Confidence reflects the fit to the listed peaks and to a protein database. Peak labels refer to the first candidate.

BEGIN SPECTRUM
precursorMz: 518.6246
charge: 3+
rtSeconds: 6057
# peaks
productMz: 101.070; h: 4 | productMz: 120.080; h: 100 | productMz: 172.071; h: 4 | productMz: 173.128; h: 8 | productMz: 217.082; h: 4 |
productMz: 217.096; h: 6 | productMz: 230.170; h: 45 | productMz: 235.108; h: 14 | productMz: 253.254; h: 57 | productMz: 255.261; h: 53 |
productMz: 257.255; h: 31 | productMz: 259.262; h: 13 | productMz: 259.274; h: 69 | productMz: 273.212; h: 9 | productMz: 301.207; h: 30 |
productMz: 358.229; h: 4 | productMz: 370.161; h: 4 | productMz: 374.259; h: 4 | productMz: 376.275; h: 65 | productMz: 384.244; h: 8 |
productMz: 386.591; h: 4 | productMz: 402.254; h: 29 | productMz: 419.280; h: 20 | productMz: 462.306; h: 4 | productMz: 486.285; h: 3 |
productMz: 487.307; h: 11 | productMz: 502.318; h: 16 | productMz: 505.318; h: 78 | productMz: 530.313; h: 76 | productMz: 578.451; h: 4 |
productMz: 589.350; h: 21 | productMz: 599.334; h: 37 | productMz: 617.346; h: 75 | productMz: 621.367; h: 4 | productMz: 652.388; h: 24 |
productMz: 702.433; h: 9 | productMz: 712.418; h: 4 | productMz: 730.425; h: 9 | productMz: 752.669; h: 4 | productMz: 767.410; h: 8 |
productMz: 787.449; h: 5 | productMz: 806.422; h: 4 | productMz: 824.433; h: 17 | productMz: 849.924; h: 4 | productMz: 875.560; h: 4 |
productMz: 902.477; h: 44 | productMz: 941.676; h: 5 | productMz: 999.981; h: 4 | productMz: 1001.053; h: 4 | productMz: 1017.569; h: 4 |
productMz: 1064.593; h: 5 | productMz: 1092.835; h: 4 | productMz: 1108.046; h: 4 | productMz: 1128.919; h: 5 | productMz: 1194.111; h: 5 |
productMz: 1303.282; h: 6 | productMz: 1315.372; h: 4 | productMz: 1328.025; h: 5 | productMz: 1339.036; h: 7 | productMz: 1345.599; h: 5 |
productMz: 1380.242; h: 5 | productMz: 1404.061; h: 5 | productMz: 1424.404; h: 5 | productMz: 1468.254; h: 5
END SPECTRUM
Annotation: 101.070 [imm. Q]; 120.080 [imm. F]; 230.170 [intact tag]; 273.212 [a1]; 301.207 [b1]; 374.259 [a2]; 376.275 [y1]; 384.244 [b2-H2O]; 402.254 [b2]; 487.307 [y2-H2O]; 502.318 [a3]; 505.318 [y2]; 530.313 [b3]; 589.350 [a4]; 599.334 [b4-H2O]; 617.346 [b4]; 652.388 [y3]; 702.433 [a5]; 712.418 [b5-H2O]; 730.425 [b5]; 767.410 [y4]; 787.449 [b6]; 806.422 [y5-H2O]; 824.433 [y5]; 902.477 [b7]
Possible identities:
#1 [TMT6plex]-ATQSLGDFEK[TMT6plex]	99%
Modifications: a TMT 6/10/11-plex tag on the N-terminus and a TMT 6/10/11-plex tag on K10
Chemical formula: C63[13C]8H114N14[15N]2O22
Measured neutral mass: 1552.852 Da

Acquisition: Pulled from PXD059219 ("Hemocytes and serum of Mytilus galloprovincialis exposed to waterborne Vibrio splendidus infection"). Sample species: Mytilus galloprovincialis. Conditions of this sample: run type: fraction series; material: hemocytes; tmt mix: 5 control and 5 Vibrio splendidus infected pools; fraction: high pH fraction 4. The proteins underwent trypsin digestion. The instrument in this experiment was LTQ Orbitrap Elite.